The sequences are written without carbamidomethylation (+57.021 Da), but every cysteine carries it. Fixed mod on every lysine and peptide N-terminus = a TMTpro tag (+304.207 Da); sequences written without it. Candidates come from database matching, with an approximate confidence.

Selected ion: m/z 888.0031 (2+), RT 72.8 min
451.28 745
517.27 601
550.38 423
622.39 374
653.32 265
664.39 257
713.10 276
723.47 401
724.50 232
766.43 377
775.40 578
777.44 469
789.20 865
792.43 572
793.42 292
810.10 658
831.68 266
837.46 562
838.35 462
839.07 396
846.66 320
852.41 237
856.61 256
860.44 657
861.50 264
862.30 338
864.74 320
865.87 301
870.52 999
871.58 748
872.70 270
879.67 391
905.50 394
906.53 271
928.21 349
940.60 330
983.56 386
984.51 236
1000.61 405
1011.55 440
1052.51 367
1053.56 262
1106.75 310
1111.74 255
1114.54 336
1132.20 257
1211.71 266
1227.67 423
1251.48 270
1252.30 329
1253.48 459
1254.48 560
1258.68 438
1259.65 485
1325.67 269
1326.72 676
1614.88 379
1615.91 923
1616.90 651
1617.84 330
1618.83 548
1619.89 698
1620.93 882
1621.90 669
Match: PDFQLFTGNK (99%)
Mods: only the fixed ones; Share of listed intensity explained: 28%; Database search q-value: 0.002; Organism: Homo sapiens; Order not fixed by the main ion series: P1-D2, G8-N9
Peak assignments:
870.52: y(5)
451.28: y(1)
517.27: b(2)
775.40: b(4)-17
792.43: b(4)
1258.68: y(8)
723.47: y(4)
905.50: b(5)
983.56: y(6)
622.39: y(3)
1052.51: b(6)
793.42: b(4) M+1
906.53: b(5) M+1
1053.56: b(6) M+1
664.39: b(3)
1111.74: y(7)
852.41: y(5)-18
984.51: y(6) M+1
724.50: y(4) M+1

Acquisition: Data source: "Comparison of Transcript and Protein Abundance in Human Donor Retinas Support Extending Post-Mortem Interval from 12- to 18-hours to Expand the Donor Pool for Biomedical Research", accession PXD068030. Species sampled: Homo sapiens. Sample conditions: material: retina (macular punch inferior to fovea); mixed in multiplex: post-mortem interval 12 h and 18 h, 7 donors; fraction: high pH fraction 33% acetonitrile. The digest was prepared with trypsin. Instrument: Orbitrap Eclipse, CID. Fragment masses are of low resolution, good to about 0.5 m/z.